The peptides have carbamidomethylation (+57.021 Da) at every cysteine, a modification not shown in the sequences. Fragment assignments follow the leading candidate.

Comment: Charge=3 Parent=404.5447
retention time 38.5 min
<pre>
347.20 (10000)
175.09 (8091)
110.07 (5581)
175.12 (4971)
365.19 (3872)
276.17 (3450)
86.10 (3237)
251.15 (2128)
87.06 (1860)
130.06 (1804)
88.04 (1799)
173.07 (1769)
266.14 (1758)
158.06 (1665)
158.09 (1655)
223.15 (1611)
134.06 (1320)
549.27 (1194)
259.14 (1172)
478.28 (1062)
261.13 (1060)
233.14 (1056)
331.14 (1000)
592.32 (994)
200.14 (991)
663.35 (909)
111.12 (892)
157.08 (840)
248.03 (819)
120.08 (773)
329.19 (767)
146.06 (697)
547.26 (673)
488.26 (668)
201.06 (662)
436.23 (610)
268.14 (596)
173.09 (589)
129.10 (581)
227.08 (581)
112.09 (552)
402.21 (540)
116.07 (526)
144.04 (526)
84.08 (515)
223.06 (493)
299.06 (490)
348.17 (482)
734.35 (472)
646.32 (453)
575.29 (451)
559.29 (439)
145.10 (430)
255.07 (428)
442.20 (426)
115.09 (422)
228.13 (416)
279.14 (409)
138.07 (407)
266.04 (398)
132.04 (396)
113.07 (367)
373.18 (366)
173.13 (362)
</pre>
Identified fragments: {"y1 +R": 175.12, "y2 +T": 276.17, "y3 +A": 347.20, "y4 +W[+15.9949]": 549.27, "y6 +NA": 734.35, "b2 +NL": 228.13, "b3 +H": 365.19, "b4 +I": 478.28, "b5 +N": 592.32, "b6 +A": 663.35, "y1-NH3": 158.09, "y2-NH3": 259.14, "y3-H2O": 329.19, "y4-H2O 2+": 266.14, "b3-NH3": 348.17, "b5-NH3": 575.29, "b6-NH3": 646.32, "a1": 87.06, "a2": 200.14, "int AT-CO": 145.10, "int AT": 173.09, "int LH-CO": 223.15, "int LH": 251.15, "int HINA": 436.23, "imm L/I": 86.10, "imm H": 110.07, "imm R-NH3": 112.09}
First choice: NLHINAW[+15.9949]ATR
Estimated probability: 90%
Next best: none
Calculated monoisotopic mass: 1210.6207 Da | Precursor error: -6.9 ppm | Cleavages seen: 8 of 9 | Neutral mass: 1210.612 Da

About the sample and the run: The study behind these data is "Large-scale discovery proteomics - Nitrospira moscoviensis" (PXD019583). Sample organism: Nitrospira moscoviensis. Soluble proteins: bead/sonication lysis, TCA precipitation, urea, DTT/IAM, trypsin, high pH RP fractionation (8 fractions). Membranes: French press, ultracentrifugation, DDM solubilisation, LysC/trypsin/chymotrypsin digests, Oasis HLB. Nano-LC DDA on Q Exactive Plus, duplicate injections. Cleaved with trypsin.